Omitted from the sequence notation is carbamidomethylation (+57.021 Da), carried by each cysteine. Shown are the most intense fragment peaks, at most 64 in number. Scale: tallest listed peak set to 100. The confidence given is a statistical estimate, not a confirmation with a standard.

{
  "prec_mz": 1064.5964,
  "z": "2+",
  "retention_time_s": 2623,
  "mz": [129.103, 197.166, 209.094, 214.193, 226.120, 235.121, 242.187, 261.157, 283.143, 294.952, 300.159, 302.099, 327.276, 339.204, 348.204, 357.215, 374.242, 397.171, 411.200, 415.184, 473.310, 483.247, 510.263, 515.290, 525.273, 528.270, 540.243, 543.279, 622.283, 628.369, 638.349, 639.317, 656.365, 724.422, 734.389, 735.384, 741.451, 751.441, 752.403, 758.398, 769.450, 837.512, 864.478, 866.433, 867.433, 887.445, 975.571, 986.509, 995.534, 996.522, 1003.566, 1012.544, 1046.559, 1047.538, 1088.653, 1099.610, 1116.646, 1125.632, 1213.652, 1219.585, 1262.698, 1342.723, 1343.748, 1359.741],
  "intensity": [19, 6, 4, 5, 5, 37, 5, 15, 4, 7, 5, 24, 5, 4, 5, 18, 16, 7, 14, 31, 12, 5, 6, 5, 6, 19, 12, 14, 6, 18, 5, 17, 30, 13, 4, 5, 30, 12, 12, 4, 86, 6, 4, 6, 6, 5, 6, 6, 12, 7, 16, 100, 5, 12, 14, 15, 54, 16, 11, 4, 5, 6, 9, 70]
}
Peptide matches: {"KLDGEIIPHIPANQEVLNK": 0.99}
Molecular formula: C95H158N26O29
Monoisotopic mass: 2127.1688 Da
Explained intensity: 79%
From protein: Adenylosuccinate synthetase isozyme 2 (ADSS2, P30520)
Organism: Homo sapiens
Identified fragments: 129.103 -> y1-H2O, 214.193 -> a2, 235.121 -> int PH, 242.187 -> b2, 261.157 -> y2, 283.143 -> int PAN, 300.159 -> int GEI, 302.099 -> int DGE, 339.204 -> b3-H2O, 348.204 -> int IPH, 357.215 -> b3, 374.242 -> y3, 411.200 -> int PANQ, 415.184 -> int LDGE, 473.310 -> y4, 525.273 -> b5-H2O, 540.243 -> int PANQE, 543.279 -> b5, 628.369 -> a6, 638.349 -> b6-H2O, 639.317 -> int PANQEV, 656.365 -> b6, 741.451 -> a7, 751.441 -> b7-H2O, 769.450 -> b7, 975.571 -> a9, 1003.566 -> b9, 1012.544 -> y9, 1088.653 -> a10, 1099.610 -> b10-NH3, 1116.646 -> b10, 1125.632 -> y10, 1262.698 -> y11, 1342.723 -> y12-NH3, 1359.741 -> y12

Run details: Source organism: Homo sapiens. The method of fragmentation was HCD.